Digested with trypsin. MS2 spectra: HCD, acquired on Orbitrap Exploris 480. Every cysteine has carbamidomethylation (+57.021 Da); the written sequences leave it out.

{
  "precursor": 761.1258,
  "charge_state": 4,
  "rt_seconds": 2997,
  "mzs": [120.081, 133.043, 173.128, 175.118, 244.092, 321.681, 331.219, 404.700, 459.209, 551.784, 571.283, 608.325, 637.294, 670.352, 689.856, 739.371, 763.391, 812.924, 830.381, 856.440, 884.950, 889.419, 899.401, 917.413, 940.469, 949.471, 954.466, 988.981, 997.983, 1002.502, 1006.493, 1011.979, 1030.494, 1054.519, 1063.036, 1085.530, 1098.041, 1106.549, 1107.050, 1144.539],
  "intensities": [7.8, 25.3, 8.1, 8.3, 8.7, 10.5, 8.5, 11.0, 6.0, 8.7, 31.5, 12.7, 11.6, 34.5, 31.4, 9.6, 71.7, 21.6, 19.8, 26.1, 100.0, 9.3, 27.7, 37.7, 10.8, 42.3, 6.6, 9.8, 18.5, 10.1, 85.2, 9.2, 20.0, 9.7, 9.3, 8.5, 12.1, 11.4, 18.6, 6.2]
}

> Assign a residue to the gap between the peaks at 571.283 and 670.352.
Between the peaks lies a gap of 99.069, matching valine (V), for which the residue mass is 99.068.

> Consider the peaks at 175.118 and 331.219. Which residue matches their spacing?
The distance between the peaks is 156.101, which fits the residue mass of arginine (R), 156.101.

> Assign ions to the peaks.
y1 +R = 175.12, y2 +R = 331.22, y9 2+ = 551.78, y10 2+ +I = 608.33, y11 2+ +Y = 689.86, y12 2+ +F = 763.39, y13 2+ +V = 812.92, y14 2+ +S = 856.44, y15 2+ +G = 884.95, y16 2+ +E = 949.47, y17 2+ +N = 1006.49, y18 2+ +L = 1063.04, y19 2+ +S = 1106.55, b5 = 571.28, b6 +V = 670.35, b7 +C = 830.38, b8 +S = 917.41, b8 2+ = 459.21, b9 +L = 1030.49, b10 +N = 1144.54, b11 2+ +E = 637.29, y9-NH3 = 1085.53, y16-H2O 2+ = 940.47, y17-NH3 2+ = 997.98, y18-NH3 2+ = 1054.52, y19-NH3 2+ = 1098.04, b8-H2O = 899.40, a8 = 889.42, a9 = 1002.50, int. NE = 244.09, imm F = 120.08, imm C(cam) = 133.04, y19 2+ isotope = 1107.05

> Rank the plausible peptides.
LREGDVCSLNEGSVFYIQSNLEAERR
Certainty: very high

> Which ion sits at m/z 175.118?
For m/z 175.118, the assignment is y1: the last residue (R), charge 1+.

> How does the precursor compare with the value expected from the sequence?
Calculated m/z 761.1241 implies an error of +2.2 ppm.

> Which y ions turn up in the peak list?
y1, y2, y9, y10, y11, y12, y13, y14, y15, y16, y17, y18 and y19.